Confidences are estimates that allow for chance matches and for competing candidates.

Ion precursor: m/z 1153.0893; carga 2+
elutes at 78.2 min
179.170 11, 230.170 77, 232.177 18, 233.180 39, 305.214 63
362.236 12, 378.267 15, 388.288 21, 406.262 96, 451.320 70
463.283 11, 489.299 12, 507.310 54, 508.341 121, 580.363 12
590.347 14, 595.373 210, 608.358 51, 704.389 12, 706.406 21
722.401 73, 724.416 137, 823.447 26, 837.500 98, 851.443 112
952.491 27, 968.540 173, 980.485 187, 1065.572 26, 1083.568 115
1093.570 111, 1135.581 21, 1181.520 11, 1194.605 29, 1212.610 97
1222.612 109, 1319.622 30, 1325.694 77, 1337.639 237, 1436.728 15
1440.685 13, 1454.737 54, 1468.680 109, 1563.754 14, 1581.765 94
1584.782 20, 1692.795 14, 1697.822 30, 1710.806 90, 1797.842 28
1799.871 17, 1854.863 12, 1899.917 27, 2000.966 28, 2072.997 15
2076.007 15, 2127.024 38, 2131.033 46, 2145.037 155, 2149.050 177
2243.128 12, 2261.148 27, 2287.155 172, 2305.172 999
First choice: [TMTpro]-TTTNEELEDMLESGK[TMTpro]
Certainty: confident
Also possible: nothing close
Modified residues: a TMTpro tag on the N-terminus and a TMTpro tag on K15 | Formula: C84[13C]14H163N19[15N]4O37S | Explained intensity: 81% | Backbone bonds with an ion: 14 of 14 | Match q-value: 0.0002 | Protein match: Syntaxin-1B (Stx1b, P61265) | Location: 158-172 | Order not shown by the fragments: none
Fragment ions: 305.214 is whole tag; 378.267 is a(1); 406.262 is b(1); 451.320 is y(1); 489.299 is b(2)-H2O; 507.310 is b(2); 508.341 is y(2); 580.363 is a(3); 590.347 is b(3)-H2O; 595.373 is y(3); 608.358 is b(3); 704.389 is b(4)-H2O; 706.406 is y(4)-H2O; 722.401 is b(4); 724.416 is y(4); 823.447 is a(5); 837.500 is y(5); 851.443 is b(5); 952.491 is a(6); 968.540 is y(6); 980.485 is b(6); 1065.572 is a(7); 1083.568 is y(7); 1093.570 is b(7); 1194.605 is y(8)-H2O; 1212.610 is y(8); 1222.612 is b(8); 1319.622 is b(9)-H2O; 1325.694 is y(9); 1337.639 is b(9); 1436.728 is y(10)-H2O; 1440.685 is a(10); 1454.737 is y(10); 1468.680 is b(10); 1563.754 is b(11)-H2O; 1581.765 is b(11); 1692.795 is b(12)-H2O; 1697.822 is y(12); 1710.806 is b(12); 1797.842 is b(13); 1854.863 is b(14); 1899.917 is y(14); 2305.172 is precursor

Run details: The analysed material came from Rattus norvegicus. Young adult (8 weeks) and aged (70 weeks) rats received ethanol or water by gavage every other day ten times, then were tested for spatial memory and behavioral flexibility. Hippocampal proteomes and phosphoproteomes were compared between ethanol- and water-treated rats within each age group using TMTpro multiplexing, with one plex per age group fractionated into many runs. Experimental condition: material: hippocampus; time: young adult (8 weeks old at start); tmt mix: ethanol gavage and water gavage rats; fraction: 13. Protease for the digest: trypsin. Mass spectrometer used: Q Exactive HF.